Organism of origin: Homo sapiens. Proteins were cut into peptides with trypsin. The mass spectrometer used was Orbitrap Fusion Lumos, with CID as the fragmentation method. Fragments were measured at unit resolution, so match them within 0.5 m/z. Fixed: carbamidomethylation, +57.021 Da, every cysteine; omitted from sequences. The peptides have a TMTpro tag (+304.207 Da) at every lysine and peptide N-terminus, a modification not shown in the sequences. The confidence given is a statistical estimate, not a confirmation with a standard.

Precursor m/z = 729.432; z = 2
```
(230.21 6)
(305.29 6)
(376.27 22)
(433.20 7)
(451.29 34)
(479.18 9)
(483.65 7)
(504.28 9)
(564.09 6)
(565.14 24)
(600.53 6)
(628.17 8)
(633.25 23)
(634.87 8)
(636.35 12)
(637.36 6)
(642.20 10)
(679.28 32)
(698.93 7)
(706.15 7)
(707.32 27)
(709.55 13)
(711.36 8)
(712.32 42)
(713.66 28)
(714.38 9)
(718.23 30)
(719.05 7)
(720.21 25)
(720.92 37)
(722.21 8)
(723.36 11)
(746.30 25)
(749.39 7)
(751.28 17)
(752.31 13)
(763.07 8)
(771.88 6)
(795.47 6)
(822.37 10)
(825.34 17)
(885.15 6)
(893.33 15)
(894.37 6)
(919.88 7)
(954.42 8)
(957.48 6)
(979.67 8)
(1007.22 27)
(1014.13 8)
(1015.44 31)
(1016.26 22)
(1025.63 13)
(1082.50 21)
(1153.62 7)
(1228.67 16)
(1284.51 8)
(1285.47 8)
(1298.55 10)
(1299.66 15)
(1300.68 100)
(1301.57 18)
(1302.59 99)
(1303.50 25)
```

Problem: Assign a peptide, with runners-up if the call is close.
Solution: AQEIFNK
P(correct): 0.99

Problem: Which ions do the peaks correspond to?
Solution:
376.27 → b1
433.20 → y1-H2O
451.29 → y1
504.28 → b2
565.14 → y2
633.25 → b3
712.32 → y3
720.21 → parent-H2O²⁺
746.30 → b4
825.34 → y4
893.33 → b5
894.37 → b5 M+1
954.42 → y5
1007.22 → b6
1082.50 → y6

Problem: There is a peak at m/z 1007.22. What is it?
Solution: At m/z 1007.22: b6, corresponding to the first 6 residues (AQEIFN), charge 1+.

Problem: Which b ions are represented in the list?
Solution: b1, b2, b3, b4, b5 and b6.

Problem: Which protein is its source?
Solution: Voltage-dependent calcium channel subunit alpha-2/delta-1 (CACNA2D1, P54289), residues 369 to 375.

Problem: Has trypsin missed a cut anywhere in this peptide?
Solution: No.